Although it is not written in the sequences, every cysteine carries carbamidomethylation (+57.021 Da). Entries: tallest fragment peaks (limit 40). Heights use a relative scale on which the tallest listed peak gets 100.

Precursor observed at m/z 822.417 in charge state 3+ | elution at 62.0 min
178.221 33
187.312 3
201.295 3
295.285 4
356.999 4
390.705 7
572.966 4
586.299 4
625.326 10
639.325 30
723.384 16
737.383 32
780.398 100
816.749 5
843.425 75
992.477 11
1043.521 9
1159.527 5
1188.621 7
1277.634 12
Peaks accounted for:
390.705,y8^2
586.299,y6
639.325,b12^2
737.383,b14^2
780.398,y8
816.749,p-NH3^3
843.425,b16^2
992.477,y10
1043.521,b10
1188.621,y12
1277.634,b12
Interpretation: GRAELVCLSGPHPVPDPPGPEGAR [0.60]
Measured neutral mass: 2464.229 Da

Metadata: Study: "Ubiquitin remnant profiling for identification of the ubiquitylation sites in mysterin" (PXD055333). In terms of species, the sample is from Homo sapiens. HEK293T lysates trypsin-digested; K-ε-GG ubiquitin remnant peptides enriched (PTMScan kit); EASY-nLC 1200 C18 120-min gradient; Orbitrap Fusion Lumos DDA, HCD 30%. Sample conditions: strain: HEK293T; material: cells; genotype: mysterin RING finger and RZ finger mutant (H4014N/H4509A) overexpression; extract: K-ε-GG ubiquitin remnant peptide enrichment. Proteins were subjected to digestion with trypsin. Instrument: Orbitrap Fusion Lumos (fragmentation by HCD).